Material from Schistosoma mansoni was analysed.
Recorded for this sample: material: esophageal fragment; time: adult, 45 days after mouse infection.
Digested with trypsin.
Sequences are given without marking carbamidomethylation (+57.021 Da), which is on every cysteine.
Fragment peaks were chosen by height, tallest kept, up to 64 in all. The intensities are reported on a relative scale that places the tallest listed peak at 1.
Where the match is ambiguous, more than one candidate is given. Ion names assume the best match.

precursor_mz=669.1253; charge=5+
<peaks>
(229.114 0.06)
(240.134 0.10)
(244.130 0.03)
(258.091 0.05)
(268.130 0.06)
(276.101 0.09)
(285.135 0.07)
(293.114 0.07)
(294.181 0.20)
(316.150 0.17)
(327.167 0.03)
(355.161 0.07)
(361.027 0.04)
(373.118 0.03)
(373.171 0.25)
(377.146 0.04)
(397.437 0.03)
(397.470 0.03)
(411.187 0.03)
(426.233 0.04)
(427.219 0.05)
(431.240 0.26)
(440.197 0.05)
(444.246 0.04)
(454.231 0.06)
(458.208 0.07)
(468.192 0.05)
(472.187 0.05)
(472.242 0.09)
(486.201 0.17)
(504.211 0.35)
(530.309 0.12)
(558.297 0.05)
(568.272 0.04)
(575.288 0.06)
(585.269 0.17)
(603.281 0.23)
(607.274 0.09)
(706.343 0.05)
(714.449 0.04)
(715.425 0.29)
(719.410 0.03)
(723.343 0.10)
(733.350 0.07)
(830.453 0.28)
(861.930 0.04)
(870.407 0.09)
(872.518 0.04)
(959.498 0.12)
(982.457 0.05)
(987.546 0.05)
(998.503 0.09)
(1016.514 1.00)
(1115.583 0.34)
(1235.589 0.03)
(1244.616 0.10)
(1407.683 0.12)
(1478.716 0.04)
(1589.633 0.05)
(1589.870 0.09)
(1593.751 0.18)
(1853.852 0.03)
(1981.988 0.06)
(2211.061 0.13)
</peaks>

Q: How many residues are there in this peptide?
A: It has 31 residues.

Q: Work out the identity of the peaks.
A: 1016.514 y9, 504.211 b5, 1115.583 y10, 715.425 y6, 830.453 y7, 431.240 y3, 373.171 int. GSLD, 603.281 b6, 294.181 y2, 1593.751 y14, 585.269 b6-18, 316.150 int. SLD, 486.201 b5-18, 2211.061 y19, 1407.683 y12, 959.498 y8, 530.309 y4, 1244.616 y11, 276.101 b3, 870.407 b9-18, 998.503 y9-18, 285.135 int. HF, 293.114 int. YE, 575.288 a6, 1981.988 y17, 258.091 b3-18, 558.297 y10^2, 1478.716 y13, 377.146 int. NDF, 244.130 int. KD

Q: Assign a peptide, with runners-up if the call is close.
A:
  MGSLDVPSTGSVNDFLKDAYEVGEDGKVHFK	99%